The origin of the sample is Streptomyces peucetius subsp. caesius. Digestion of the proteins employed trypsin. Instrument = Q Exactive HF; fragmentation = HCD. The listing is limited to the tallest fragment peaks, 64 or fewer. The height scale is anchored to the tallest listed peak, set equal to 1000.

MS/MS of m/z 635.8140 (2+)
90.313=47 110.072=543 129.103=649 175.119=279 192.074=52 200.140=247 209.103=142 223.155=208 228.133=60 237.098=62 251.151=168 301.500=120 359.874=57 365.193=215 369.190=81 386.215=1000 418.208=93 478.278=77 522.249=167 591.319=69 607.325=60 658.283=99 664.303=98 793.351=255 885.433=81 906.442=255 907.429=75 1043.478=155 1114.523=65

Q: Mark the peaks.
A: 175.12 y1; 386.22 y3; 664.30 y5; 793.35 y6; 906.44 y7; 1043.48 y8; 522.25 y8++; 1114.52 y9; 228.13 b2; 365.19 b3; 478.28 b4; 607.33 b5; 369.19 y3-NH3; 129.10 a1; 200.14 a2; 209.10 int(AH); 223.16 int(HI-CO); 251.15 int(HI); 110.07 H immonium

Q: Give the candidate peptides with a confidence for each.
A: (+57.02)-VAHIEYDPNR
Match probability: 85%

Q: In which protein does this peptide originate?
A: Large ribosomal subunit protein uL2 (rplB, A0ABY6IB14), residues 79 to 88.